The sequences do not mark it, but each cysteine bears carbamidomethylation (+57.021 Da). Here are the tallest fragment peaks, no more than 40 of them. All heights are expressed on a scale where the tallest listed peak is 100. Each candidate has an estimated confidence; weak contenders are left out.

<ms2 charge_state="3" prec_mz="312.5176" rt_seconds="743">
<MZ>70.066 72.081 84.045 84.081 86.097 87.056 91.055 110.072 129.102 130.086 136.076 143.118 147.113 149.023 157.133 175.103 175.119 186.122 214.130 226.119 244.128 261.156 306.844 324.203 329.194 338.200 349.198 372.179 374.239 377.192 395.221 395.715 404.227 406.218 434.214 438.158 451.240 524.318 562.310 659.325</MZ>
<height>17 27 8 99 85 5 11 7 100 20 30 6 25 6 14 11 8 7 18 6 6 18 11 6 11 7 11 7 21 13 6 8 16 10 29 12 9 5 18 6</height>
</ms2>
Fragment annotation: Imm-K-NH3 (84.081), Imm-L/I (86.097), Imm-N (87.056), y1-H2O (129.102), y1-NH3 (130.086), Imm-Y (136.076), y1 (147.113), internal GK (186.122), b2 (214.130), y2-NH3 (244.128), y2 (261.156), prec-NH3+++ (306.844), b6-H2O++ (329.194), b6++ (338.200), a3 (349.198), y3 (374.239), b3 (377.192), b7++ (395.221), a4 (406.218), b4 (434.214), b5 (562.310)
Peptide call: RGYGKINK - 0.99
Chemical formula: C41H70N14O11
Theoretical neutral mass: 934.5348 Da
Explained intensity: 74%
Cleavages seen: 6 of 7
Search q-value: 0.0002
Residues the ladder does not order: R1-G2

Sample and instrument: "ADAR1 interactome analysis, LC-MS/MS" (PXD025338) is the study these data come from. The sample was taken from Homo sapiens. Peptides were produced with trypsin as the protease. Peptides were fragmented with HCD and the spectra were recorded on Q Exactive.